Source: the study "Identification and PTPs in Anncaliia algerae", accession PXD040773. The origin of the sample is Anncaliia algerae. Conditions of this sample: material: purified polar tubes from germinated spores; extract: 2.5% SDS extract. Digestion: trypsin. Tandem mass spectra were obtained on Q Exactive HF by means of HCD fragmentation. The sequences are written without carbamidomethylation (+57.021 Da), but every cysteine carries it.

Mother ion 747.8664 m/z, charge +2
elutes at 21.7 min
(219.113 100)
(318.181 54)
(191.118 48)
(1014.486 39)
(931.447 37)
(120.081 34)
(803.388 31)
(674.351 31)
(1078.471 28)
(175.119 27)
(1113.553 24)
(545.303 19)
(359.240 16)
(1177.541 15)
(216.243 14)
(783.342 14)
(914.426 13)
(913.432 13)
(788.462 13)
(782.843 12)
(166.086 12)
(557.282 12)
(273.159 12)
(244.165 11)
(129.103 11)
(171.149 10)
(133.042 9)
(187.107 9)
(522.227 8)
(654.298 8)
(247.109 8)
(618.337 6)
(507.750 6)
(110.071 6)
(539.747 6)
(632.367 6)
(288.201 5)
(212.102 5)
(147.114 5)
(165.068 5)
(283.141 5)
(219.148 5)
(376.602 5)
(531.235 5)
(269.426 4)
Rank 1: AFVVM[+15.9949]QEEGEAIR
Conf.: 0.99
Elemental formula: C64H103N17O22S | Precursor mass error: -0.1 ppm | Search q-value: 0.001 | Protein's organism: Anncaliia algerae | Residues whose order the peaks leave open: A1-F2, G9-E10
What each peak is:
219.113	b2
318.181	b3
191.118	a2
1014.486	y9-CH4SO
931.447	y8
120.081	imm. F
803.388	y7
674.351	y6
1078.471	y9
175.119	y1
1113.553	y10-CH4SO
545.303	y5
359.240	y3
1177.541	y10
914.426	y8-NH3
913.432	y8-H2O
247.109	int(VM[+15.9949])
539.747	y9 2+
288.201	y2
531.235	y9-NH3 2+